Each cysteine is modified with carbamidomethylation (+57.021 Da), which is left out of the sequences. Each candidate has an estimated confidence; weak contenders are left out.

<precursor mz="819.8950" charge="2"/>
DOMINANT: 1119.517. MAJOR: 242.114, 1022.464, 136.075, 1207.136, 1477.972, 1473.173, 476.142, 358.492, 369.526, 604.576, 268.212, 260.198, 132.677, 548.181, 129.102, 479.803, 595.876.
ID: ASTLFPCFDQPDIK (prob. 0.60)
Measured neutral mass: 1637.775 Da
Matched peaks:
* 129.10 = y1-H2O
* 242.11 = b3-H2O
* 260.20 = y2
* 1022.46 = y8
* 1119.52 = y9

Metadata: The sample comes from Flavobacterium johnsoniae. The sample: strain: CJ1827 (streptomycin-resistant derivative of ATCC 17061); material: cell lysate; medium: Casitone Yeast Extract (CYE); extract: anti-GFP co-immunoprecipitation after DSSO cross-linking. The proteins were cleaved with trypsin. Measured on Q Exactive Plus. The peak lists were processed by MaxQuant, which moves fragments of known charge to their 1+ m/z.